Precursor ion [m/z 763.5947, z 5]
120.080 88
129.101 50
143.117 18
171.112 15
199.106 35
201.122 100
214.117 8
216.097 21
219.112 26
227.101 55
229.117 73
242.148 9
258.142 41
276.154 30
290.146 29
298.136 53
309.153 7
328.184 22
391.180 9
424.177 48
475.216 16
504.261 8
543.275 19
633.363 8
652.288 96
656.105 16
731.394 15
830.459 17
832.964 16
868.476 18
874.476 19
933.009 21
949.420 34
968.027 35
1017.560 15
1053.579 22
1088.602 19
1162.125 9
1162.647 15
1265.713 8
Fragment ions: 201.122 a2, 652.288 int(PPNDLD), 120.080 F immonium, 229.117 b2, 227.101 int(PE), 298.136 int(PEA), 129.101 y1-H2O, 424.177 int(PPND), 258.142 y2-H2O, 199.106 int(TP), 968.027 y18++, 949.420 b9-NH3, 276.154 y2, 290.146 int(AFA), 219.112 int(AF), 328.184 b3, 216.097 int(NT), 543.275 b5, 1088.602 y21++, 868.476 y16++, 143.117 int(AV-CO), 830.459 y7, 832.964 y15++, 731.394 y6, 171.112 int(AV), 1017.560 y19++, 242.148 int(AAV), 1162.125 y22++, 391.180 y3, 633.363 y11++, 1265.713 y11, 504.261 y4, 214.117 int(VN), 309.153 int(PPN)
Top candidate: DLVNTPPNDLDPEAFAAVAQAAAKEHGIKVQVLDEK (fairly confident, 90%)
Modifications: none
Formula: C168H269N45O56
Calculated monoisotopic mass: 3812.9585 Da
Explained intensity: 90%
Bonds covered: 15 of 35
Protein's organism: Streptomyces coelicolor
Measured neutral mass: 3812.937 Da
Residues the ladder does not order: D1-L2, N4-T5, P6-A14, A19-Q20, A22-E25, H26-K29, Q31-V32, E35-K36

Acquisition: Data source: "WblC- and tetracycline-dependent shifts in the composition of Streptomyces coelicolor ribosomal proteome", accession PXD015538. Sample: Streptomyces coelicolor A3(2). The sample: strain: A3(2); material: 70S ribosome fraction; genotype: wblC deletion mutant; treatment: tetracycline; dose: 0.25 µg/ml; time: 2 h. The peptides come from proteins digested with trypsin. Acquisition: HCD on Q Exactive.